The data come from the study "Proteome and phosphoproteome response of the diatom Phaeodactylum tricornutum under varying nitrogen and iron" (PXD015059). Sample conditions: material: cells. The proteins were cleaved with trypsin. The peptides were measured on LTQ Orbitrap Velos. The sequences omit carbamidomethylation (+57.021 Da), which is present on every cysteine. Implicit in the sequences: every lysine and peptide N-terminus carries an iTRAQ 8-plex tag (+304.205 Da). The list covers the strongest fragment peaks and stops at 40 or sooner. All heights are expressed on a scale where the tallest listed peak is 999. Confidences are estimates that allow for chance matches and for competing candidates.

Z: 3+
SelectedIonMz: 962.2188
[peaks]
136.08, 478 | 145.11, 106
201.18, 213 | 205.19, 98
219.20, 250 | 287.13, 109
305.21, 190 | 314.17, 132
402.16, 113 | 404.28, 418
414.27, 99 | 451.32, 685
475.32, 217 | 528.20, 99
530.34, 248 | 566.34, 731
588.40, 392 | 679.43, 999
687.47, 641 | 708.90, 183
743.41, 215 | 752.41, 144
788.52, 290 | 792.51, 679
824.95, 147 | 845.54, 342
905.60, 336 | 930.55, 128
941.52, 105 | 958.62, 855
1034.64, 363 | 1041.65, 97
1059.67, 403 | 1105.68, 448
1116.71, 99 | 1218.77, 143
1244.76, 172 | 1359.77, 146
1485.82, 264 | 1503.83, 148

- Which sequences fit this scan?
  VALVTGITGQDGSYLAELLLDK
P(correct): 99%

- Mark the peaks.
  451.32 = y1 | 566.34 = y2 | 679.43 = y3 | 792.51 = y4 | 905.60 = y5 | 1034.64 = y6 | 1105.68 = y7 | 1218.77 = y8 | 404.28 = b1 | 475.32 = b2 | 588.40 = b3 | 687.47 = b4 | 788.52 = b5 | 845.54 = b6 | 958.62 = b7 | 1059.67 = b8 | 1244.76 = b10 | 1359.77 = b11 | 1503.83 = b13 | 1041.65 = b8-H2O | 1485.82 = b13-H2O | 287.13 = internal TGQ | 314.17 = internal LAE | 402.16 = internal TGQD | 136.08 = imm Y | 305.21 = cleaved tag

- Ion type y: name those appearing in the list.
  y1, y2, y3, y4, y5, y6, y7 and y8.

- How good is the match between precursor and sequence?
  Calc. m/z 962.2212, error -2.5 ppm.